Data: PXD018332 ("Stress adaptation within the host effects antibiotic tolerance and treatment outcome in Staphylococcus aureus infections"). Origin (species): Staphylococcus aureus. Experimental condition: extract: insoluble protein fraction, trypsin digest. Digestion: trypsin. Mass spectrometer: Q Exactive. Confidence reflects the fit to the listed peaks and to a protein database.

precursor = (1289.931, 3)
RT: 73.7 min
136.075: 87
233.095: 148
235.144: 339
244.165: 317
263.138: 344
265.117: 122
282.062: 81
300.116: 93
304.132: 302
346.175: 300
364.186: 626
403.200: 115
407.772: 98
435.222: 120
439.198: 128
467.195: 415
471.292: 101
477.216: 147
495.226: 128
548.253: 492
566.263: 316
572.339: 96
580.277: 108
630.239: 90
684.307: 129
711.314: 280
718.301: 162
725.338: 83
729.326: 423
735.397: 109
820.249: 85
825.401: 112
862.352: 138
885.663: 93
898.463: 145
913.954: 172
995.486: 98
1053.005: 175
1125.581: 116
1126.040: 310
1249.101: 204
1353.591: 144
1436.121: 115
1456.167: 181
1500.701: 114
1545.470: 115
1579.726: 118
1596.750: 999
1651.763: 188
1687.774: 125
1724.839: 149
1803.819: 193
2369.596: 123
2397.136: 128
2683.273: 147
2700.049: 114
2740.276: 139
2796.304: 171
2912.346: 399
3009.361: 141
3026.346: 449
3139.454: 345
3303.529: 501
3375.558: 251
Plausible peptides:
1) VYTMAYIDDGGGEVFFNYTKPGSDDLNYYTNIPK (confident)
Elemental formula: C177H251N39O57S | Theoretical neutral mass: 3866.7662 Da | Bond coverage: 17 of 33 | Observed mass: 3866.771 Da | Residues the ladder does not order: V1-Y2, G10-V14, F15-T19, P21-D25, L26-N27, N31-I32, P33-K34
Peaks accounted for: 136.075 [Y immonium], 233.095 [internal TM], 235.144 [a2], 244.165 [y2], 263.138 [b2], 265.117 [internal YT], 304.132 [internal TMA], 346.175 [b3-H2O], 364.186 [b3], 467.195 [internal YTMA], 471.292 [y4], 477.216 [b4-H2O], 495.226 [b4], 548.253 [b5-H2O], 566.263 [b5], 572.339 [y5], 711.314 [b6-H2O], 729.326 [b6], 735.397 [y6], 898.463 [y7], 995.486 [y8-NH3], 1125.581 [y9], 1456.167 [y26(2+)], 1579.726 [y14-NH3], 1596.750 [y14], 1651.763 [y29(2+)], 1724.839 [y15], 2397.136 [y20], 2796.304 [y25], 3026.346 [y27], 3139.454 [y28]